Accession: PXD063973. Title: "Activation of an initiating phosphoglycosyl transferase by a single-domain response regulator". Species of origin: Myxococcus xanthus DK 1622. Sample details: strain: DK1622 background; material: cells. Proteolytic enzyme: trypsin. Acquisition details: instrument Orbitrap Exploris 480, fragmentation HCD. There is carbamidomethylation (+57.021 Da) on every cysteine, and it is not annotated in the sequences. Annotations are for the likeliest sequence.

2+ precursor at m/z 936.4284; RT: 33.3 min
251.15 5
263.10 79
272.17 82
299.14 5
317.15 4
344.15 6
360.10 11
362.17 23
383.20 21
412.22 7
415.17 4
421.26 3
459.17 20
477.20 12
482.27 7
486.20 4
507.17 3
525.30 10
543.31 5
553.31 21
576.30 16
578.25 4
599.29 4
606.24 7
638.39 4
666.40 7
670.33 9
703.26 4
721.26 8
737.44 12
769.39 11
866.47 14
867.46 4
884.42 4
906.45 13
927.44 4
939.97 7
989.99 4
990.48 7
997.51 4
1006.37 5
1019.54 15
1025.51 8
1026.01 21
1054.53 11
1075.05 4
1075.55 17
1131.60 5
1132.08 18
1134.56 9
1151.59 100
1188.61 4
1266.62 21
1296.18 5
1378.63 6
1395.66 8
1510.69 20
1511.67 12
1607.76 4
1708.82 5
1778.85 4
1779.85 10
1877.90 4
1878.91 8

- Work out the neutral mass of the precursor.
  The neutral mass is 1870.842 Da, from (m/z − 1.00728) × 2.

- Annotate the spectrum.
  y3	383.20
y4	482.27
y5	553.31
y6	666.40
y7	737.44
y8	866.47
y9	997.51
y10	1054.53
y11	1151.59
y11(2+)	576.30
y12	1266.62
y13	1395.66
y14	1510.69
b2	263.10
b3	362.17
b4	477.20
b5	606.24
b6	721.26
y11-NH3	1134.56
y13-NH3	1378.63
b6-H2O	703.26
a5	578.25
int HI	251.15
int VDE	344.15
int DED	360.10
int PGME	415.17
int LAVH	421.26
int VDED	459.17
int PGMEA	486.20
int PGMEAL	599.29

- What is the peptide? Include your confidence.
    DFVDEDPGMEALAVHIN - 99%

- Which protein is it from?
  exoribonuclease II (MXAN_0024, Q1DGB6), residues 508 to 524.